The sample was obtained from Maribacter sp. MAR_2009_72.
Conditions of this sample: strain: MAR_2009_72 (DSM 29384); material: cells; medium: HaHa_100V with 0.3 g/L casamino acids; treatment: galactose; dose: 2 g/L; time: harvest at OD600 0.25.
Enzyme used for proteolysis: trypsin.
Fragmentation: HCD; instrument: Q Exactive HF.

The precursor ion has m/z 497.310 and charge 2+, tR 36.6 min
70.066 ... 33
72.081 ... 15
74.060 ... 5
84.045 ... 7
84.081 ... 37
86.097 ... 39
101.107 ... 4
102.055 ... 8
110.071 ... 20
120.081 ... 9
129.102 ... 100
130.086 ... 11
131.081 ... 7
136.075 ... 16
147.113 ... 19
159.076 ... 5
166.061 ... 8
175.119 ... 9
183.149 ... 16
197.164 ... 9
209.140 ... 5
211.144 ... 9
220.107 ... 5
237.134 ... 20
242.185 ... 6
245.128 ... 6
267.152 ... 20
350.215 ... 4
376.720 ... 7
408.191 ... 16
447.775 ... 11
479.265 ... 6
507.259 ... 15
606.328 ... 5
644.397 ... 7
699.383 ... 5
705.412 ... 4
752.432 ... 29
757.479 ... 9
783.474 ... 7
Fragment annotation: y1 147.11, y6 752.43, y6^2 376.72, b2 242.19, y1-H2O 129.10, y1-NH3 130.09, a1 101.11, internal PFY 408.19, internal PFYV 507.26, internal PFYVV 606.33, immonium P 70.07, immonium V 72.08, immonium K-NH3 84.08, immonium L/I 86.10, immonium F 120.08, immonium Y 136.08
Peptide candidates:
1. KIPFYVVK, leaning
Neutral mass: 992.605 Da